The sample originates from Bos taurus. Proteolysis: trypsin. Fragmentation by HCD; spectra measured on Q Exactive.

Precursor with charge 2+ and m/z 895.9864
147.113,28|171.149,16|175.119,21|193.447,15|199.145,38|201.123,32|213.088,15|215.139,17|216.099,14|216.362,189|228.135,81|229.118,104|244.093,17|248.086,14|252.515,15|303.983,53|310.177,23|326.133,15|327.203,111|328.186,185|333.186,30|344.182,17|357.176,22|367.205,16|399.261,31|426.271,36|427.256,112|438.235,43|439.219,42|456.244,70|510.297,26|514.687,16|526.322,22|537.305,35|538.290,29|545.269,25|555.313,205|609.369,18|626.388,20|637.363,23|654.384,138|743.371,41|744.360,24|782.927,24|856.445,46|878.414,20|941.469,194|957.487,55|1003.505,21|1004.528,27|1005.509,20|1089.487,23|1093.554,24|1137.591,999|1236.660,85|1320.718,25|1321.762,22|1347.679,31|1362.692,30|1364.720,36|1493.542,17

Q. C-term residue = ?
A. Arginine, R.

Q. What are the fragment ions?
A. {"int. VV-CO": 171.149, "y1": 175.119, "int. VV": 199.145, "a2": 201.123, "int. PD": 213.088, "int. VQ": 228.135, "b2": 229.118, "b3-H2O": 310.177, "int. VVQ": 327.203, "b3": 328.186, "y3": 333.186, "a4": 399.261, "int. VVQV": 426.271, "b4": 427.256, "int. EVVQ": 456.244, "b5-H2O": 537.305, "b5-NH3": 538.290, "y5": 545.269, "b5": 555.313, "a6": 626.388, "b6-NH3": 637.363, "b6": 654.384, "y7": 743.371, "y9": 941.469, "y11": 1137.591, "y12": 1236.660, "y13-NH3": 1347.679, "y13": 1364.720}

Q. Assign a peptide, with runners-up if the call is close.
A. VEVVQVPVPTPTPDSAR - 99%

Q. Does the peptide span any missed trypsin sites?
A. None.

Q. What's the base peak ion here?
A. m/z 1137.591 corresponds to y11, i.e. the last 11 residues (PVPTPTPDSAR), charge 1+.

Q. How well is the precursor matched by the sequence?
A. The calculated value is m/z 895.9860, and the resulting error is +0.5 ppm.